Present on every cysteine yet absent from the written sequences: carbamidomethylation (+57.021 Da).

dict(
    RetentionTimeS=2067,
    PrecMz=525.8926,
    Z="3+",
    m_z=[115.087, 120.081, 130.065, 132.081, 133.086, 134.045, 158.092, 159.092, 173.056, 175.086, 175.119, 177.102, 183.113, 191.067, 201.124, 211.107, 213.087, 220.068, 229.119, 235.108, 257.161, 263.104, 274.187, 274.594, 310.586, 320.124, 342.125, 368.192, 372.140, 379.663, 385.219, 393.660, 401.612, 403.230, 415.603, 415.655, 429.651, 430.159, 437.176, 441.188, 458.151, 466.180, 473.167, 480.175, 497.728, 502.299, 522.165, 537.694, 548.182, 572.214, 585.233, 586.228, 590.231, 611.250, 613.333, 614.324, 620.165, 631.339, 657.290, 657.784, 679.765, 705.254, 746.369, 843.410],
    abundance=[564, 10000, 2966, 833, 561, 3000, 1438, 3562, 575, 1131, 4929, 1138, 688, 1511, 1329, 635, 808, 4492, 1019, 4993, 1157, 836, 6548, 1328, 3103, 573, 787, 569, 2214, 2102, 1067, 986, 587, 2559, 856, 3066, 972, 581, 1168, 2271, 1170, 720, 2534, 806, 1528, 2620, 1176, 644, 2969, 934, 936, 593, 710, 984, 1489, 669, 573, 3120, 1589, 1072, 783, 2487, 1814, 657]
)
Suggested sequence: DNGMEWPDDLDLR (likely)
Marked peaks:
- y1 +R, 175.119
- y3 +DL, 403.230
- y5 +DL, 631.339
- y6 +D, 746.369
- y1-17, 158.092
- y3-18, 385.219
- y5-18, 613.333
- immonium W, 159.092

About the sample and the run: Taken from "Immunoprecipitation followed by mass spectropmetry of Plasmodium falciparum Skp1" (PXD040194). The material is from Plasmodium falciparum 3D7. The peptides come from proteins digested with trypsin. MS instrument: Q Exactive HF | fragmentation: HCD.